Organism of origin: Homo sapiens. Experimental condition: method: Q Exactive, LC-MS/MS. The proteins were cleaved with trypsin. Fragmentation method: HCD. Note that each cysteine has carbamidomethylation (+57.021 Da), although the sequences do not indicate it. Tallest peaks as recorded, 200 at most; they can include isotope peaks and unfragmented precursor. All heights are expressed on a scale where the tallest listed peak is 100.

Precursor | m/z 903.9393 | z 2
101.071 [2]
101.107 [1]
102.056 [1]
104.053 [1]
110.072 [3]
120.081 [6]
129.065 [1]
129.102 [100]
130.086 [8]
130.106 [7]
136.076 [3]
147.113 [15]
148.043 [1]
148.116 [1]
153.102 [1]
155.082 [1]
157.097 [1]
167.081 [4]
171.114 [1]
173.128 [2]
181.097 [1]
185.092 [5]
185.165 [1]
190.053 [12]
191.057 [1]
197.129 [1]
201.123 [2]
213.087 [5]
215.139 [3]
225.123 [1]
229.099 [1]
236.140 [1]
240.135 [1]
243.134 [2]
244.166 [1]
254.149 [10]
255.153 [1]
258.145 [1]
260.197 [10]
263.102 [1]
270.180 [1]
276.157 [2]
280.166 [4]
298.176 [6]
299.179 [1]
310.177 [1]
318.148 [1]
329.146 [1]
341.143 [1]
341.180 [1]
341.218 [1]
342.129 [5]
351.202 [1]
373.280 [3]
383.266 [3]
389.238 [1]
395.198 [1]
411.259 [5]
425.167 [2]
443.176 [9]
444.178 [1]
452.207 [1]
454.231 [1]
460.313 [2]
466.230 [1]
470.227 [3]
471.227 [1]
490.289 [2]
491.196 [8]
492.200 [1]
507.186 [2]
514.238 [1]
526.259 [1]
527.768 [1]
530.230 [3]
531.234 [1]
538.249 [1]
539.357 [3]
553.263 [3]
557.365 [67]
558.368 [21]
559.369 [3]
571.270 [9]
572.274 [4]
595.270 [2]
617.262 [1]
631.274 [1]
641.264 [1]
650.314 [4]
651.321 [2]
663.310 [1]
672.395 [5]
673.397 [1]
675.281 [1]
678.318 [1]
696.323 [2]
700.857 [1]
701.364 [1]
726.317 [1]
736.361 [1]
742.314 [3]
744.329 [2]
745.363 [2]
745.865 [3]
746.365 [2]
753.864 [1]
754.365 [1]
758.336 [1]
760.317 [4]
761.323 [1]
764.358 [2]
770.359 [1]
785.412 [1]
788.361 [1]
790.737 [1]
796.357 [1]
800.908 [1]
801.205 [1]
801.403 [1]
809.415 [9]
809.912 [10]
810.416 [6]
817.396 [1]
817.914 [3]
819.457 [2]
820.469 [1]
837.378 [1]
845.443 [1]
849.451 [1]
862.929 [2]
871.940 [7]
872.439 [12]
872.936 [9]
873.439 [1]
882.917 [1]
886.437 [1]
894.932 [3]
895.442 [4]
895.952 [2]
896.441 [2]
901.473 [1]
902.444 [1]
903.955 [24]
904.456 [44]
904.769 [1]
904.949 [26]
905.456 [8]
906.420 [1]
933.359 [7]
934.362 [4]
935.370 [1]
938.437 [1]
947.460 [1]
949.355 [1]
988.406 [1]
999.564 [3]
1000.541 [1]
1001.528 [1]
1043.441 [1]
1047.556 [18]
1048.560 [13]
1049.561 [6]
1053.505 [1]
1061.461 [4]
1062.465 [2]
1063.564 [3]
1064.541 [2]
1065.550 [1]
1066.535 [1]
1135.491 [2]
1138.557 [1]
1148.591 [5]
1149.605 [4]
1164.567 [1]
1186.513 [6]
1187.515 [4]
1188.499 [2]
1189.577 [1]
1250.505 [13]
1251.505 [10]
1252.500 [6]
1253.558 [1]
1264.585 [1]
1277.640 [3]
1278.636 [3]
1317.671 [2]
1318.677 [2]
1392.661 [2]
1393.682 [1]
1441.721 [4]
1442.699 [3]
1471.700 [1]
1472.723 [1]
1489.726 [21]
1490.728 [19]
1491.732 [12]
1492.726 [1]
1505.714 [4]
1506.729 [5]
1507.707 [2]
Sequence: (ac)-M(ox)KPDETPMFDPSLLK [99%]
PTMs: acetylation on the N-terminus and oxidation on M1
Elemental formula: C80H127N17O26S2
Calculated monoisotopic mass: 1805.8580 Da
Cleavages seen: 13 of 14
Precursor neutral mass: 1805.864 Da
Residues the ladder does not order: P7-M8
Annotation: y1 = 147.113, y2 = 260.197, y3 = 373.280, y4 = 460.313, y5 = 557.365, y6 = 672.395, y7 = 819.457, y9 = 1047.556, y10 = 1148.591, y11 = 1277.640, y12 = 1392.661, y13 = 1489.726, y13 2+ = 745.363, y14 2+ = 809.415, b1 = 190.053, b2 = 318.148, b4 = 530.230, b6 = 760.317, b8 = 988.406, b9 = 1135.491, b10 = 1250.505, y1-H2O = 129.102, y1-NH3 = 130.086, y5-H2O = 539.357, y13-H2O = 1471.700, y13-H2O 2+ = 736.361, y14-NH3 2+ = 800.908, b2-CH4SO = 254.149, b3-CH4SO = 351.202, b4-CH4SO = 466.230, b5-CH4SO = 595.270, b5-H2O = 641.264, b6-CH4SO = 696.323, b6-H2O = 742.314, b10-CH4SO = 1186.513, p-CH4SO 2+ = 871.940, p-H2O 2+ = 894.932, internal PS-CO = 157.097, internal PS-H2O = 167.081, internal SL-CO = 173.128, internal PS = 185.092, internal SL = 201.123, internal PD = 213.087, internal PM = 229.099, internal FD = 263.102, internal PSL-H2O = 280.166, internal PSL = 298.176, internal KPD = 341.180, internal PDE = 342.129, internal PSLL = 411.259, internal PDET = 443.176, internal KPDE = 470.227, internal PMFD = 491.196, internal PMFDPS = 675.281, imm(K) = 101.107, imm(E) = 102.056, imm(M) = 104.053, imm(F) = 120.081, y1-H2O isotope = 130.106, y1 isotope = 148.116, b1 isotope = 191.057, b2-CH4SO isotope = 255.153, internal PSL isotope = 299.179, internal PDET isotope = 444.178, internal KPDE isotope = 471.227, internal PMFD isotope = 492.200, b4 isotope = 531.234, y5 isotope = 558.368, y5 2nd isotope = 559.369, y6 isotope = 673.397, y13 2+ isotope = 745.865, y13 2+ 2nd isotope = 746.365, b6 isotope = 761.323, y14-NH3 2+ isotope = 801.403, y14 2+ isotope = 809.912, y14 2+ 2nd isotope = 810.416, p-CH4SO 2+ isotope = 872.439, p-CH4SO 2+ 2nd isotope = 872.936, p-CH4SO 2+ 3rd isotope = 873.439, y9 isotope = 1048.560, y9 2nd isotope = 1049.561, b10-CH4SO isotope = 1187.515, b10 isotope = 1251.505, b10 2nd isotope = 1252.500, y11 isotope = 1278.636, y13 isotope = 1490.728, y13 2nd isotope = 1491.732, y13 3rd isotope = 1492.726